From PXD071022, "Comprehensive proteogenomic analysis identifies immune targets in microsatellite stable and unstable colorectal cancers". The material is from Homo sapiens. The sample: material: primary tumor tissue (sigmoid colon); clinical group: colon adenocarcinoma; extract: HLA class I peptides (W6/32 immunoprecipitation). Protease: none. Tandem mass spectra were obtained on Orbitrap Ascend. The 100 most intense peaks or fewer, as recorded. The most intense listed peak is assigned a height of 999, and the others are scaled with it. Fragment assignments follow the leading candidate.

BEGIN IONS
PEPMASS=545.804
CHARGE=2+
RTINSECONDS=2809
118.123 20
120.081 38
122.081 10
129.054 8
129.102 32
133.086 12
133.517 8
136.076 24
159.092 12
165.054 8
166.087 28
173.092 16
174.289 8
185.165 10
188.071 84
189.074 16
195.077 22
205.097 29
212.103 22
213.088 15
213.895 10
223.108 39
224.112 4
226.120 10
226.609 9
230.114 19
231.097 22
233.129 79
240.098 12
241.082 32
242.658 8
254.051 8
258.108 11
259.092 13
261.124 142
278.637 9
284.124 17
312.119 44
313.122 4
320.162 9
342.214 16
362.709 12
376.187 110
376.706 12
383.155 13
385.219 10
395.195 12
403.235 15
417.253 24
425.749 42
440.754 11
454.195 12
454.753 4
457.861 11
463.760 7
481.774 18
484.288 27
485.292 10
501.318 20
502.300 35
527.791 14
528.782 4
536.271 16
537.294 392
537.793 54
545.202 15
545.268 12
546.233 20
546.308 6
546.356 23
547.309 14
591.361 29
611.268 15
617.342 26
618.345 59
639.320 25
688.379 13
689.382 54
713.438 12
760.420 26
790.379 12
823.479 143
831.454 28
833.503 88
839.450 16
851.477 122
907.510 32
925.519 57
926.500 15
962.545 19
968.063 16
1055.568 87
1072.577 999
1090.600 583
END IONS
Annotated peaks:
ion	m/z
imm(F)	120.08
y1	166.09
y2-H2O	205.10
y2	223.11
y2 M+1	224.11
a2	230.11
b2-H2O	240.10
b2-NH3	241.08
b2	258.11
b5-NH3 2+	320.16
b6-NH3 2+	376.71
b6 2+	385.22
y7 2+	417.25
b7-H2O 2+	425.75
b8-NH3 2+	454.75
y8 2+	481.77
p-NH3 2+	537.29
p-NH3 2+ M+1	537.79
y5	591.36
b5-NH3	639.32
y7	833.50
b7-NH3	851.48
b8-H2O	907.51
b8	925.52
y8	962.55
p	1090.60
Rank 1: QENKRLVGF, probability 0.99
Mods: none | Share of listed intensity explained: 39% | Bond coverage: 6 of 8 | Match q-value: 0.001 | Measured neutral mass: 1089.593 Da | Order not fixed by the main ion series: N3-K4, R5-L6